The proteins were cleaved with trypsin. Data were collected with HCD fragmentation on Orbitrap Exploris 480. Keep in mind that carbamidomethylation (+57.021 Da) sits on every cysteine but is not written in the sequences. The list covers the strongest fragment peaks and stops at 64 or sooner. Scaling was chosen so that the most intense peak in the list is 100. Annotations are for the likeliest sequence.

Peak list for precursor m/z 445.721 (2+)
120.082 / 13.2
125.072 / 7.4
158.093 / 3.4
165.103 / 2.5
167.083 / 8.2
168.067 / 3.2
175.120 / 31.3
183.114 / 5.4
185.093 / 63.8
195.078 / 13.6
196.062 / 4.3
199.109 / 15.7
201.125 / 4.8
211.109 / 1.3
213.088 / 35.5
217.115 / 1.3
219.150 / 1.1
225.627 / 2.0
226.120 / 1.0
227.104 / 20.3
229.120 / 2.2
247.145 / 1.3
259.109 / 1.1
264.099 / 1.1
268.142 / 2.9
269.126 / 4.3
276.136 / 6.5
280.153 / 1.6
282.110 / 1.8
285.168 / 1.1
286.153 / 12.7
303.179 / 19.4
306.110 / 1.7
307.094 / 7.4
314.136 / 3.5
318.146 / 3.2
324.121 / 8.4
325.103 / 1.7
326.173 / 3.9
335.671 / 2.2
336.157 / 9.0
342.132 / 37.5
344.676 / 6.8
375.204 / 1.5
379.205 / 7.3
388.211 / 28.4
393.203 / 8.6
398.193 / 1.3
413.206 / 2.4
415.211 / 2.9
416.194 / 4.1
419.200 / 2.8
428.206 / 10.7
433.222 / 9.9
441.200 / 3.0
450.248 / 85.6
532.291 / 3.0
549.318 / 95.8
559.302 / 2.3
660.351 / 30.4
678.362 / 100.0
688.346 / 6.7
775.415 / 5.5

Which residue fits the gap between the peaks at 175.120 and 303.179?
Subtraction gives 128.059, which matches the residue mass of glutamine (Q) (128.059).

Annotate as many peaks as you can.
175.120: y1 +R
303.179: y2 +Q
450.248: y3 +F
549.318: y4 +V
678.362: y5 +E
775.415: y6 +P
388.211: y6^2+
213.088: b2 +DP
342.132: b3 +E
441.200: b4 +V
158.093: y1-NH3
285.168: y2-H2O
286.153: y2-NH3
433.222: y3-NH3
532.291: y4-NH3
660.351: y5-H2O
379.205: y6-H2O^2+
195.078: b2-H2O
324.121: b3-H2O
185.093: a2
314.136: a3
413.206: a4
199.109: internal-PE-CO
201.125: internal-EV-CO
211.109: internal-EV-H2O
219.150: internal-VF-CO
227.104: internal-PE
229.120: internal-EV
247.145: internal-VF
276.136: internal-FQ
326.173: internal-PEV
375.204: internal-VFQ
120.082: F immonium

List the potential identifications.
DPEVFQR
ID confidence: 0.99
Not ruled out: none found

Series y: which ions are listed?
y1, y2, y3, y4, y5 and y6.